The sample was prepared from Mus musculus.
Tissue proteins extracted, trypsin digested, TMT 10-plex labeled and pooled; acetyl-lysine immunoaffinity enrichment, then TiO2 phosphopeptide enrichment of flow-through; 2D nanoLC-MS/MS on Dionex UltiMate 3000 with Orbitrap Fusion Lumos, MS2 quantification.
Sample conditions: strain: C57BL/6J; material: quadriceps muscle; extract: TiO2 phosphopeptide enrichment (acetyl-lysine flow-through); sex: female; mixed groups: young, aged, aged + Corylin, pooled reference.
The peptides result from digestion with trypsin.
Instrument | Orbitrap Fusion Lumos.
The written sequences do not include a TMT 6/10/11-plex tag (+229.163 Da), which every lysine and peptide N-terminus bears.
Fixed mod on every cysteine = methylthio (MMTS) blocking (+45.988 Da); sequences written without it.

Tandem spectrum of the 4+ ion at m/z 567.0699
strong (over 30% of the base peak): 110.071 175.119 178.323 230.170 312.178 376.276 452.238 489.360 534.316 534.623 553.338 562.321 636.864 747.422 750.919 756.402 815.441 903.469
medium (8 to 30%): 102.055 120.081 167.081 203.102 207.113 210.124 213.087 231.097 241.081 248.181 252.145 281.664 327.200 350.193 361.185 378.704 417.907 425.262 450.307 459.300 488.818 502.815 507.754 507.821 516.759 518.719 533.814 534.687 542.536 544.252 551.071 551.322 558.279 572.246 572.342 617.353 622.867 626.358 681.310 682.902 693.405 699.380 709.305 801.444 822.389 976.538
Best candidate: VNVKN(deam)EEIDEM(ox)IK
Assignment confidence: 0.90
Alternative assignments: VN(deam)VKNEEIDEM(ox)IK - 0.10
Calculated monoisotopic mass: 2264.2542 Da
Explained intensity: 32%
Cleavages seen: 9 of 12
Source protein: Myosin regulatory light chain 2, ventricular/cardiac muscle isoform (Myl2, P51667)
Position in protein: 59-71
Species: Mus musculus
Measured neutral mass: 2264.250 Da
Annotation (first sequence):
- 102.055: immonium E
- 230.170: cleaved tag
- 376.276: y1
- 450.307: b4^2+
- 489.360: y2
- 507.821: b5^2+
- 551.071: p-CH4SO^4+
- 551.322: p-CH4SO^4+ isotope
- 572.342: b6^2+
- 636.864: b7^2+
- 693.405: b8^2+
- 747.422: y4-H2O
- 750.919: b9^2+
- 815.441: b10^2+